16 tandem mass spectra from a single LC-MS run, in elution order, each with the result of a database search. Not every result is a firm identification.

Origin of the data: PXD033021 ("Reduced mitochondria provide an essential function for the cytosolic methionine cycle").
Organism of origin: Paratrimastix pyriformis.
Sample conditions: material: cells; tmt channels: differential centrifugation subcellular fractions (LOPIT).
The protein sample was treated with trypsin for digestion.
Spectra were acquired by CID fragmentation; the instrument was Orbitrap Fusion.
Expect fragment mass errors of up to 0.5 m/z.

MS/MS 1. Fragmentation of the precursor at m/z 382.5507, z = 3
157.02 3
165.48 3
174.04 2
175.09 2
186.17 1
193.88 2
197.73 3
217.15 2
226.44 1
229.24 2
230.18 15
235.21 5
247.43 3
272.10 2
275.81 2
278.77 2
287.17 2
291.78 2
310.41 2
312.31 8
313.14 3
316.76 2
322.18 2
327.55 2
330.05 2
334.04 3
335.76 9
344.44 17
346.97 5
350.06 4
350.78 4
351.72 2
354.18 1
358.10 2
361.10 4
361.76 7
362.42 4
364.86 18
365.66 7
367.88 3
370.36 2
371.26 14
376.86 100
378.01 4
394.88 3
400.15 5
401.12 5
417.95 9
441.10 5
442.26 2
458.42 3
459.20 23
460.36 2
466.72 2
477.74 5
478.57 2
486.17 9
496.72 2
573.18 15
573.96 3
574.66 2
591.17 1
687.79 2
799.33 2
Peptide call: K(+229.16)TNNFHR
Posterior probability: 0.50
Lower-ranked matches: another sequence or form (prob. 0.50)
Fragment assignments: 175.09 y1, 230.18 b2²⁺ or y3²⁺, 344.44 b4²⁺ or y5²⁺, 376.86 precursor-H2O³⁺, 417.95 b5²⁺, 459.20 y3 or b2, 486.17 b6²⁺, 573.18 y4 or b3

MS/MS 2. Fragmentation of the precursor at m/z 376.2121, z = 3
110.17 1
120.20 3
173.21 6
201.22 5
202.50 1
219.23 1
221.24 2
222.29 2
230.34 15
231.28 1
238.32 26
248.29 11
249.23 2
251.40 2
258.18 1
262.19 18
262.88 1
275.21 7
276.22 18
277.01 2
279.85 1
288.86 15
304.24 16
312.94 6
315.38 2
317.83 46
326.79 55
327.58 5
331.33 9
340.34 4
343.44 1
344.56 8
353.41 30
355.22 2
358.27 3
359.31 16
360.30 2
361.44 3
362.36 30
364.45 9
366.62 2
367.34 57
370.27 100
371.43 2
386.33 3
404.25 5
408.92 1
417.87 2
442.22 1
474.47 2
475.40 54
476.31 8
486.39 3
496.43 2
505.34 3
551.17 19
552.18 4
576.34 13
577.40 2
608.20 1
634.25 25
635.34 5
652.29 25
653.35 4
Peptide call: HHEFTVK(+229.16)
Posterior probability: 0.80
Lower-ranked matches: another sequence or form (prob. 0.20)
Fragment assignments: 120.20 imm. F, 238.32 y2²⁺, 275.21 b2, 276.22 b4²⁺, 288.86 y3²⁺, 317.83 b5-H2O²⁺, 326.79 b5²⁺, 353.41 y4-H2O²⁺, 358.27 y1-H2O, 359.31 y1-NH3, 360.30 y1-NH3 iso1, 362.36 y4²⁺, 367.34 b6-H2O²⁺, 370.27 precursor-H2O³⁺, 404.25 b3, 475.40 y2, 476.31 y2 iso1, 551.17 b4, 552.18 b4 iso1, 576.34 y3, 577.40 y3 iso1, 634.25 b5-H2O, 635.34 b5-H2O iso1, 652.29 b5, 653.35 b5 iso1

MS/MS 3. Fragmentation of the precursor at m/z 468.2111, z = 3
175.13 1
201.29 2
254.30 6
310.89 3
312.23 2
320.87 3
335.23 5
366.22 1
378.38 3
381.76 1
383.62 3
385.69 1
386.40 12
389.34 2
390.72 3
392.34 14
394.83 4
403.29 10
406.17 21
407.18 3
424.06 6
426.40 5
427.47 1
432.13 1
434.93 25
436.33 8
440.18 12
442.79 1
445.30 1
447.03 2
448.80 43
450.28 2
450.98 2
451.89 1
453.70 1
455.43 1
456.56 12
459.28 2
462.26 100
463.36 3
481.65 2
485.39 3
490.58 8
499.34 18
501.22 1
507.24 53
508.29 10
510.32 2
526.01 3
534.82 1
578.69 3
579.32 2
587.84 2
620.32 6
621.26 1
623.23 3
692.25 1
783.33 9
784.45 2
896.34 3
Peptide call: DIHEQC(+57.02)LTAC(+57.02)R
Posterior probability: 0.99
Theoretical neutral mass: 1401.6129 Da | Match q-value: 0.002
Fragment assignments: 254.30 y4²⁺, 310.89 y5²⁺, 335.23 y2, 390.72 y6²⁺, 392.34 b6²⁺, 406.17 y3, 407.18 y3 iso1, 440.18 b7-NH3²⁺ or b7-H2O²⁺, 448.80 b7²⁺, 462.26 precursor-H2O³⁺, 490.58 b8-H2O²⁺ or b8-NH3²⁺, 499.34 b8²⁺, 507.24 y4, 508.29 y4 iso1, 587.84 y9²⁺, 620.32 y5, 621.26 y5 iso1, 623.23 b5, 783.33 b6, 784.45 b6 iso1, 896.34 b7

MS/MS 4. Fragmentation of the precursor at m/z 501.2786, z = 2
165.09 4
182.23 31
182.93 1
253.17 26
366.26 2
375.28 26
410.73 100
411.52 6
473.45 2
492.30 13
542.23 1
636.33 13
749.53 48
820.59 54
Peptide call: (+229.16)-AATYIAY
Posterior probability: 0.99
Theoretical neutral mass: 1000.5432 Da | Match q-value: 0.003
Fragment assignments: 165.09 y1-NH3, 182.23 y1, 253.17 y2, 366.26 y3, 473.45 b3, 492.30 precursor-H2O²⁺, 636.33 b4, 749.53 b5, 820.59 b6

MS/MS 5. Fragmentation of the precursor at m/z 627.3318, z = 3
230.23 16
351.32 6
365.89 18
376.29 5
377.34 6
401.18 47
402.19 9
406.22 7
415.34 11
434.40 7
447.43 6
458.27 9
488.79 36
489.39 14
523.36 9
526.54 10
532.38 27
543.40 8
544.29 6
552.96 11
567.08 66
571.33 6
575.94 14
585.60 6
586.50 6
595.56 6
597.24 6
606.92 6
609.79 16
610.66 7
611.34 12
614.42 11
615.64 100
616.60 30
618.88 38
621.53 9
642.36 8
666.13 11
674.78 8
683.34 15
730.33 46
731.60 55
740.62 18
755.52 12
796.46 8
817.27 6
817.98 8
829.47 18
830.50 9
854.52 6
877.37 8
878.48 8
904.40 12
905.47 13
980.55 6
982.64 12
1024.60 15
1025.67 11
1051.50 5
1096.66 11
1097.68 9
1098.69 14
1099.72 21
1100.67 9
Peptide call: (+229.16)-TVLASQFSSPTMPER
Posterior probability: 0.99
Theoretical neutral mass: 1878.9712 Da | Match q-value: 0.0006
Fragment assignments: 365.89 y6²⁺, 401.18 y3, 402.19 y3 iso1, 415.34 b6²⁺, 488.79 b7²⁺, 523.36 b8-H2O²⁺, 526.54 y9²⁺, 532.38 b8²⁺, 543.40 b3, 567.08 b9-H2O²⁺, 575.94 b9²⁺, 614.42 b4, 615.64 b10-H2O²⁺, 621.53 precursor-H2O³⁺, 674.78 b11²⁺, 683.34 b5-H2O, 730.33 y6, 731.60 b12-H2O²⁺, 740.62 b12²⁺, 817.27 y7, 829.47 b6, 830.50 b6 iso1, 904.40 y8, 1051.50 y9

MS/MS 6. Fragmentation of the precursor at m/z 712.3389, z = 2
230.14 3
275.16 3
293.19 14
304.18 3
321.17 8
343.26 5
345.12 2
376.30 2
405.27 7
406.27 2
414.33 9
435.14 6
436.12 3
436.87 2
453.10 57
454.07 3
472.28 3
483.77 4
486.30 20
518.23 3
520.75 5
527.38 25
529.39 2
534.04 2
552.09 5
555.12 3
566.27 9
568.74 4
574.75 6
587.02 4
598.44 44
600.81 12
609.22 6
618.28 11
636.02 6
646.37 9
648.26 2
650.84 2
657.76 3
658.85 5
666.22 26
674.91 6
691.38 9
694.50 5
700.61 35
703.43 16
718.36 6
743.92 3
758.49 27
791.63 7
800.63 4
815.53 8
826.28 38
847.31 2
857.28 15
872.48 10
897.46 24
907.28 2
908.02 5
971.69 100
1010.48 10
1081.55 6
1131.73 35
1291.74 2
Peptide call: (+229.16)-LALAC(+57.02)GGVC(+57.02)C(+57.02)N
Posterior probability: 0.99
Theoretical neutral mass: 1422.6621 Da | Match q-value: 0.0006
Fragment assignments: 275.16 y2-H2O, 293.19 y2, 343.26 b1, 414.33 b2, 435.14 y3-H2O, 453.10 y3, 454.07 y3 iso1, 527.38 b3, 552.09 y4, 598.44 b4, 609.22 y5, 648.26 y6-H2O, 666.22 y6, 703.43 precursor-H2O²⁺, 758.49 b5, 815.53 b6, 826.28 y7, 872.48 b7, 897.46 y8, 971.69 b8, 1010.48 y9, 1081.55 y10, 1131.73 b9, 1291.74 b10

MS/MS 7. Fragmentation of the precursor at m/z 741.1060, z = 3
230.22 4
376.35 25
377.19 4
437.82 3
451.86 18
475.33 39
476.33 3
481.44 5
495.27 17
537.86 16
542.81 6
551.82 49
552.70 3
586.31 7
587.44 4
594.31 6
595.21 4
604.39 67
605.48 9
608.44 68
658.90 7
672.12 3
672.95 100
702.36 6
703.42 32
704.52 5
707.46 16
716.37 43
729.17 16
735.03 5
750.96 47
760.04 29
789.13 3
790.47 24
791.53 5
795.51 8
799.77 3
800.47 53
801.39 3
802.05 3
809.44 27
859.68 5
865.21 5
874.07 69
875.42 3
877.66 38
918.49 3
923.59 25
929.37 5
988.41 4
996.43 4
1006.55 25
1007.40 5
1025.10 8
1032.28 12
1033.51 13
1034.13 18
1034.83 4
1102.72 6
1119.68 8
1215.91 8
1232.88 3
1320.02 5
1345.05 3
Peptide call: (+229.16)-K(+229.16)WQ(+0.98)SLIESSVEVK(+229.16)
Posterior probability: 0.95
Theoretical neutral mass: 2220.2974 Da | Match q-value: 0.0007
Fragment assignments: 376.35 y1, 377.19 y1 iso1, 451.86 b3²⁺, 475.33 y2, 476.33 y2 iso1, 551.82 b5²⁺, 586.31 y3-H2O, 604.39 y3, 605.48 y3 iso1, 608.44 b6²⁺, 672.95 b7²⁺, 703.42 y4, 704.52 y4 iso1, 707.46 b8-H2O²⁺, 716.37 b8²⁺, 750.96 b9-H2O²⁺, 760.04 b9²⁺, 790.47 y5, 791.53 y5 iso1, 800.47 b10-H2O²⁺, 874.07 b11²⁺, 877.66 y6, 923.59 b12²⁺, 1006.55 y7, 1007.40 y7 iso1, 1102.72 b5, 1119.68 y8

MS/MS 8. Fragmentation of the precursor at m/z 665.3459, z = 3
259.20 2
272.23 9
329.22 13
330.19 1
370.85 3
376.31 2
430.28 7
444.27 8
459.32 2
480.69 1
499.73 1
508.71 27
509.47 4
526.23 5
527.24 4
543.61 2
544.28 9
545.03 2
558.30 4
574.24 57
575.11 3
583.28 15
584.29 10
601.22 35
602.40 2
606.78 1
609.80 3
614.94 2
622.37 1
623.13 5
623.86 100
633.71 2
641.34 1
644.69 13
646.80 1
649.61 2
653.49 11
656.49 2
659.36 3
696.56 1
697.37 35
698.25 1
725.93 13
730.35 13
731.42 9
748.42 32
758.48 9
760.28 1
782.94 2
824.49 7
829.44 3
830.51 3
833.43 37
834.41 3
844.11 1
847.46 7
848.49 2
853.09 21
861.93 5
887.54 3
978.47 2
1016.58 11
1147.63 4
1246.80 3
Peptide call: (+229.16)-GTAVTVQ(+0.98)EMVFGNTGPR
Posterior probability: 0.99
Theoretical neutral mass: 1993.0142 Da | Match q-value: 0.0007
Fragment assignments: 272.23 y2, 329.22 y3, 430.28 y4, 444.27 b7²⁺, 459.32 b3, 508.71 b8²⁺, 526.23 y5-H2O, 544.28 y5, 558.30 b4, 574.24 b9²⁺, 583.28 y6-H2O, 601.22 y6, 602.40 y6 iso1, 609.80 y11-H2O²⁺, 614.94 b10-H2O²⁺, 623.86 b10²⁺, 697.37 b11²⁺, 725.93 b12²⁺, 730.35 y7-H2O, 748.42 y7, 758.48 b6, 782.94 b13²⁺, 824.49 b14-H2O²⁺, 829.44 y8-H2O, 830.51 y8-NH3, 833.43 b14²⁺, 847.46 y8, 848.49 y8 iso1, 853.09 b15-H2O²⁺, 861.93 b15²⁺, 887.54 b7, 978.47 y9, 1016.58 b8, 1147.63 b9, 1246.80 b10

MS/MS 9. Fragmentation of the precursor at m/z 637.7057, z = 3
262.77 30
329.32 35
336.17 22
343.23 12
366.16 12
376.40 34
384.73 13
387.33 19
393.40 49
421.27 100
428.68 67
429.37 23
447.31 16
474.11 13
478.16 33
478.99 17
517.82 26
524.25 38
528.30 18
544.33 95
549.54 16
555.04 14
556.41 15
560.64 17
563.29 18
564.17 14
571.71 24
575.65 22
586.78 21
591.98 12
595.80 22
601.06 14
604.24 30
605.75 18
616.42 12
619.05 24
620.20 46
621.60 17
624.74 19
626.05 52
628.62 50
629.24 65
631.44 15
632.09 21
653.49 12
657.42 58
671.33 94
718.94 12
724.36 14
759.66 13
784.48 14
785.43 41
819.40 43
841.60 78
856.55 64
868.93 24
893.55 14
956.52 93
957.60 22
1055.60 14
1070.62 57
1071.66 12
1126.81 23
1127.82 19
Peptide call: (+229.16)-LSNIQAVDGIFHLVR
Posterior probability: 0.99
Theoretical neutral mass: 1910.0941 Da | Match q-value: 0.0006
Fragment assignments: 262.77 y4²⁺, 336.17 y5²⁺, 343.23 b1, 376.40 y10³⁺, 387.33 y3, 421.27 y7²⁺, 478.16 b7²⁺, 524.25 y4, 528.30 y9²⁺, 544.33 b3, 657.42 b4, 671.33 y5, 784.48 y6, 785.43 b5, 819.40 b13²⁺, 841.60 y7, 856.55 b6, 868.93 b14²⁺, 956.52 y8, 957.60 y8 iso1, 1055.60 y9, 1070.62 b8, 1071.66 b8 iso1

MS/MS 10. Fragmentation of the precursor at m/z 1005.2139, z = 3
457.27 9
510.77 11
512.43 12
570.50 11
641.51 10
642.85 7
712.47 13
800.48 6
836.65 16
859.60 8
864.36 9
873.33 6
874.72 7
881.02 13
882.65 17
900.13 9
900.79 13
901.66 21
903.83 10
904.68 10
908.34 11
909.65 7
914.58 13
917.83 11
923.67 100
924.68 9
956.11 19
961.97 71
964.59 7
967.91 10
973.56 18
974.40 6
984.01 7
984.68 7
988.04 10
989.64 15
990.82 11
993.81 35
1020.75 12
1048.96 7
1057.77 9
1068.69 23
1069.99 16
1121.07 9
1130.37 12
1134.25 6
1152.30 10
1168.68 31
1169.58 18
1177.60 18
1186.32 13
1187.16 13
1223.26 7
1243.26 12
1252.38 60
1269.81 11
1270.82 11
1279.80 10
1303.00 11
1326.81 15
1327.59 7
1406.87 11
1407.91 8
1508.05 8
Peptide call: (+229.16)-NLIAASTPAPLEVTHTPLTTLMHENL
Posterior probability: 0.99
Theoretical neutral mass: 3012.6157 Da | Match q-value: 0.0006
Fragment assignments: 457.27 b2, 512.43 y4, 570.50 b3, 641.51 b4, 712.47 b5, 859.60 y15-H2O²⁺, 873.33 b15²⁺, 882.65 b7-H2O, 900.79 b7, 914.58 b16-H2O²⁺, 923.67 b16²⁺, 961.97 b25³⁺, 964.59 y17-H2O²⁺, 973.56 y17²⁺, 1057.77 y19²⁺, 1068.69 b9, 1168.68 y10, 1169.58 y10 iso1, 1186.32 b21²⁺, 1269.81 y11, 1406.87 y12, 1508.05 y13

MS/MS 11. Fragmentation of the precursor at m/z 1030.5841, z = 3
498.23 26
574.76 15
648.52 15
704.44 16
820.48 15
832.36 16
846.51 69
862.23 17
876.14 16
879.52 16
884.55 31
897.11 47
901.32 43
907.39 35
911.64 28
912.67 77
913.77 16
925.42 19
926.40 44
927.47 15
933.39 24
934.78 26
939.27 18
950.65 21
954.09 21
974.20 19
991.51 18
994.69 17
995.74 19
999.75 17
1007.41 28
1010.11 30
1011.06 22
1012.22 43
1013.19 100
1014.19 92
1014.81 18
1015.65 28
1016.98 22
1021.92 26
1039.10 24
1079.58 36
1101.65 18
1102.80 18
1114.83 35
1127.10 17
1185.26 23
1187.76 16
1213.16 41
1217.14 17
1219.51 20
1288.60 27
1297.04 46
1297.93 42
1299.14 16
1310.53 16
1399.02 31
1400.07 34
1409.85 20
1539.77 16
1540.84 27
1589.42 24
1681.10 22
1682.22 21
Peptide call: LTLGLPAPVAPAPVTPANPDAITPQATLNLR
Posterior probability: 0.90
Theoretical neutral mass: 3088.7285 Da | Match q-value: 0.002
Fragment assignments: 648.52 b7-H2O, 832.36 b18-H2O²⁺, 846.51 y16²⁺, 897.11 y17²⁺, 912.67 y8, 913.77 y8 iso1, 1039.10 b22²⁺, 1079.58 y21²⁺, 1101.65 b12, 1114.83 y22²⁺, 1213.16 y24²⁺, 1297.04 y26²⁺, 1399.02 b15, 1400.07 b15 iso1, 1409.85 y13, 1681.10 b18, 1682.22 b18 iso1

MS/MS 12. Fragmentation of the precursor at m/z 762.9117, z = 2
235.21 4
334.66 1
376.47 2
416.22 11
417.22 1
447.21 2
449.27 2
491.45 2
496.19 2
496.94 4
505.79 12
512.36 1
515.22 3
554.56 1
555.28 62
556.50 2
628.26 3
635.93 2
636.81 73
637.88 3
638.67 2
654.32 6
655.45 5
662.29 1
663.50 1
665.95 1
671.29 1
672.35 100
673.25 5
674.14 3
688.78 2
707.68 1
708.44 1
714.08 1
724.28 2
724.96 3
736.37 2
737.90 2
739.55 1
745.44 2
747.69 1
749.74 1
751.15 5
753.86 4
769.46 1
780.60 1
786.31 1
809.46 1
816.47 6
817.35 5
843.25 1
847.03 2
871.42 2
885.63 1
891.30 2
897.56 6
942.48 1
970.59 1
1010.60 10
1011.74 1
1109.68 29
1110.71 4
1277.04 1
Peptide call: (+229.16)-DPIVDGALVYAY
Posterior probability: 0.99
Theoretical neutral mass: 1523.8075 Da | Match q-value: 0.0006
Fragment assignments: 235.21 y2-H2O, 416.22 y3, 417.22 y3 iso1, 515.22 y4, 555.28 b3, 628.26 y5, 654.32 b4, 753.86 precursor-H2O²⁺, 897.56 b7, 1010.60 b8, 1011.74 b8 iso1, 1109.68 b9, 1110.71 b9 iso1

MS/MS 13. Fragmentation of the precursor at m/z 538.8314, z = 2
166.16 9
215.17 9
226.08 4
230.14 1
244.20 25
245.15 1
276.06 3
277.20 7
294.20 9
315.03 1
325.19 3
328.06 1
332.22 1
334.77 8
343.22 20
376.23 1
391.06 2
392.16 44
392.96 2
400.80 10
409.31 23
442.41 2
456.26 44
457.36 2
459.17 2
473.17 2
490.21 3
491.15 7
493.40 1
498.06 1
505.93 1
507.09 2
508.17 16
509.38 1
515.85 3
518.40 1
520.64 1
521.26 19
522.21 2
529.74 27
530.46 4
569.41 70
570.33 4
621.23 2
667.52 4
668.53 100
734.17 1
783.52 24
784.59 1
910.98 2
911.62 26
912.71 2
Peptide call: (+229.16)-ILIVDQF
Posterior probability: 0.99
Theoretical neutral mass: 1075.6480 Da | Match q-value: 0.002
Fragment assignments: 166.16 y1, 276.06 y2-H2O, 277.20 y2-NH3, 294.20 y2, 343.22 b1, 392.16 y3-NH3, 409.31 y3, 456.26 b2, 457.36 b2 iso1, 490.21 y4-H2O, 491.15 y4-NH3, 508.17 y4, 529.74 precursor-H2O²⁺, 569.41 b3, 570.33 b3 iso1, 621.23 y5, 668.53 b4, 783.52 b5, 784.59 b5 iso1, 911.62 b6, 912.71 b6 iso1

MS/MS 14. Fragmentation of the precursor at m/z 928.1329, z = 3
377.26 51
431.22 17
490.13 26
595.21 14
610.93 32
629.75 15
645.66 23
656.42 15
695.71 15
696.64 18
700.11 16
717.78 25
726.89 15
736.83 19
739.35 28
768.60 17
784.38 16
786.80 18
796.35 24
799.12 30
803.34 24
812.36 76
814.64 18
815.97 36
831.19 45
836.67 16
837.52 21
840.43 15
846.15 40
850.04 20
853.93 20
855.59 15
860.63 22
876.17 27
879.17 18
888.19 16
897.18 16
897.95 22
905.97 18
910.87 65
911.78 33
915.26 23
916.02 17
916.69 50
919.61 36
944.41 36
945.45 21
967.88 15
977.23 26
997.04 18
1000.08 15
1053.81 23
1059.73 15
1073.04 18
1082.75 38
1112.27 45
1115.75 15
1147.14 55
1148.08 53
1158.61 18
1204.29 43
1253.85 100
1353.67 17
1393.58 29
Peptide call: (+229.16)-YLDGISVNEAVMTQSNPLMIVN(+0.98)GS
Posterior probability: 0.50
Lower-ranked matches: (+229.16)-YLDGISVNEAVMTQSN(+0.98)PLMIVNGS (prob. 0.05); another sequence or form (prob. 0.45)
Fragment assignments, assuming the first: 377.26 y4, 490.13 y5, 812.36 b13²⁺, 831.19 y8, 876.17 b14²⁺, 919.61 b15²⁺, 977.23 b7, 1147.14 b19²⁺

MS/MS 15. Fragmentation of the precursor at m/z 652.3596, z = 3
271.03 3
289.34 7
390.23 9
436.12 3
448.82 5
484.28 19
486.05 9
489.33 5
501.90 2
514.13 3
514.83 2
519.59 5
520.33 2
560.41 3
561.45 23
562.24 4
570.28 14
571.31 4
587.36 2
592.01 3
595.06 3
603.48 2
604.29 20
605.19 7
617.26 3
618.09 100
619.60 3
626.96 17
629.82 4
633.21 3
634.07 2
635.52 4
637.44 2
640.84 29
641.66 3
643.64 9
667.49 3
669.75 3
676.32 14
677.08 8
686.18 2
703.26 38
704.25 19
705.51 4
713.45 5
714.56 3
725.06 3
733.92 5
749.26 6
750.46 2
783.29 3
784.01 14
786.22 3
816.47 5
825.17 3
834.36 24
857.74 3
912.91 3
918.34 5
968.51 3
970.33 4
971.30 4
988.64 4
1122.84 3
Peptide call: (+229.16)-GMLFAFAATLVDVTNR
Posterior probability: 0.99
Theoretical neutral mass: 1954.0549 Da | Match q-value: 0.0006
Fragment assignments: 390.23 y3, 484.28 b7²⁺, 486.05 y9-H2O²⁺, 489.33 y4, 561.45 b9-H2O²⁺, 570.28 b9²⁺, 604.29 y5, 605.19 y5 iso1, 618.09 b10-H2O²⁺, 626.96 b10²⁺, 676.32 b11²⁺, 703.26 y6, 704.25 y6 iso1, 733.92 b12²⁺, 816.47 y7, 834.36 b14²⁺, 988.64 y9

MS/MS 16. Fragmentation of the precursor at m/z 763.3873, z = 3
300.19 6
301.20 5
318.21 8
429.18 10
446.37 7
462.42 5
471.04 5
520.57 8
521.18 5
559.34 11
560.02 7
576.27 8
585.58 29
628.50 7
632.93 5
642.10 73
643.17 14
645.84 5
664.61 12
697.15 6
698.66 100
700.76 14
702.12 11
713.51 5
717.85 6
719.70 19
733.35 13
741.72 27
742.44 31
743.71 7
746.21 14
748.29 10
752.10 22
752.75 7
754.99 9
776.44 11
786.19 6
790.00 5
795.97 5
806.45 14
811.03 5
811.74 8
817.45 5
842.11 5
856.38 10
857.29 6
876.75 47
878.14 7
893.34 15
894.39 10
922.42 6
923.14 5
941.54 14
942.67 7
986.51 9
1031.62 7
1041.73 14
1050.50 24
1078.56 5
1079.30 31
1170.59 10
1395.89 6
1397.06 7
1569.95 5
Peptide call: (+229.16)-GYGYATVVEILSSC(+57.02)LQQGN
Posterior probability: 0.99
Theoretical neutral mass: 2287.1357 Da | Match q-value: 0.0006
Fragment assignments: 300.19 y3-H2O, 318.21 y3, 429.18 y4-NH3, 446.37 y4, 559.34 y5, 576.27 b9-H2O²⁺, 585.58 b9²⁺, 632.93 b10-H2O²⁺, 642.10 b10²⁺, 698.66 b11²⁺, 713.51 a5, 776.44 b13-H2O²⁺, 806.45 y7, 856.38 b14-H2O²⁺, 893.34 y8, 894.39 y8 iso1, 941.54 b7, 942.67 b7 iso1, 986.51 b16²⁺, 1050.50 b17²⁺, 1078.56 b18²⁺, 1395.89 b11, 1569.95 b13